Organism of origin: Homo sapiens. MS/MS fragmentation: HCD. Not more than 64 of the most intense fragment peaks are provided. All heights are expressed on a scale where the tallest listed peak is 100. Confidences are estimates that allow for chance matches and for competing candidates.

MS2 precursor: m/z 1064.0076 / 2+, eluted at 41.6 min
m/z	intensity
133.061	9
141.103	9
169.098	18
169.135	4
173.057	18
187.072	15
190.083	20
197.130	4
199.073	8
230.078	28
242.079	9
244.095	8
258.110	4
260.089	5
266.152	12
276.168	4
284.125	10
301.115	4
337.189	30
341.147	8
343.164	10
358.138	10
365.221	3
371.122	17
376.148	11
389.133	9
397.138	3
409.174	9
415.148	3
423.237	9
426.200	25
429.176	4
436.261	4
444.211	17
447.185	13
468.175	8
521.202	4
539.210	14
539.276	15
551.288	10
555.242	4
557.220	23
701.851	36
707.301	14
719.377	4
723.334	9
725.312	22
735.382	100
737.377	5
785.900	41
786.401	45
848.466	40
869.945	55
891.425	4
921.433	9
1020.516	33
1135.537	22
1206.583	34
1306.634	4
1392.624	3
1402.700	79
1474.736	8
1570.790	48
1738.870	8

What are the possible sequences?
* DGSEPAPAPVADGDIPSQFTR, probability 0.99

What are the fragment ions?
ion	m/z
int(PA-CO)	141.103
int(PA)	169.098
int(PV-CO)	169.135
b_2	173.057
int(AD)	187.072
int(PV)	197.130
b_3-H2O	242.079
int(ADG)	244.095
b_3	260.089
int(PAP)	266.152
y_2	276.168
int(PAPA)	337.189
int(VADG)	343.164
int(PAPV)	365.221
b_4-H2O	371.122
b_4	389.133
y_3	423.237
b_5-H2O	468.175
b_6-H2O	539.210
int(PAPVAD)	551.288
int(PVADGD)	555.242
b_6	557.220
y_13(2+)	701.851
b_8-H2O	707.301
b_8	725.312
y_6	735.382
y_14(2+)	737.377
y_15(2+)	785.900
y_15(2+) iso1	786.401
y_7	848.466
y_17(2+)	869.945
b_10	921.433
y_9	1020.516
y_10	1135.537
y_11	1206.583
b_15	1392.624
y_13	1402.700
y_15	1570.790
y_17	1738.870